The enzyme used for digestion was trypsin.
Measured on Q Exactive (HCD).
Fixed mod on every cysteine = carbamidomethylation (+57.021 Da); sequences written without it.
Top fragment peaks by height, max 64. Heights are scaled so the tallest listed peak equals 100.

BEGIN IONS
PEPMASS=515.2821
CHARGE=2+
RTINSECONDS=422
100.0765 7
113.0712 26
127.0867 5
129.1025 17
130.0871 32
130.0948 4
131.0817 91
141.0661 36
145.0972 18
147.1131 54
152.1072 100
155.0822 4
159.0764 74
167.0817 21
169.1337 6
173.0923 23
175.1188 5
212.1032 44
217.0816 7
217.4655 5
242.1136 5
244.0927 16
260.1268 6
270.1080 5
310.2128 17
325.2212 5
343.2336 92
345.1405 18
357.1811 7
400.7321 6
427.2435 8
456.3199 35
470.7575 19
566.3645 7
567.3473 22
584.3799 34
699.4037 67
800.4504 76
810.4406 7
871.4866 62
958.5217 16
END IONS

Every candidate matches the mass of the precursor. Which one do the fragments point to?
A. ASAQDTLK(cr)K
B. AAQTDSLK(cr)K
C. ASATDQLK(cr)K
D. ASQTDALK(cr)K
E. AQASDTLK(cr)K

Which one? C, ASATDQLK(cr)K. Compare the matched b and y ions: 8 for A, 4 for B, 10 for C, 6 for D and 4 for E.

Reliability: almost certain
What each peak is:
- y2, 343.2336
- a2, 131.0817
- y6, 800.4504
- b2, 159.0764
- y5, 699.4037
- y7, 871.4866
- y1, 147.1131
- b3-18, 212.1032
- b2-18, 141.0661
- y3, 456.3199
- y4, 584.3799
- y1-17, 130.0871
- internal AT, 173.0923
- y4-17, 567.3473
- y8-18^2, 470.7575
- internal TDQ, 345.1405
- internal AT-28, 145.0972
- y1-18, 129.1025
- internal LK(cr), 310.2128
- y8, 958.5217
- internal DQ, 244.0927
- y7-18^2, 427.2435
- y4-18, 566.3645
- internal TD, 217.0816
- internal SAT, 260.1268
- y6^2, 400.7321
- internal SAT-18, 242.1136
- y2-18, 325.2212
- internal AT-18, 155.0822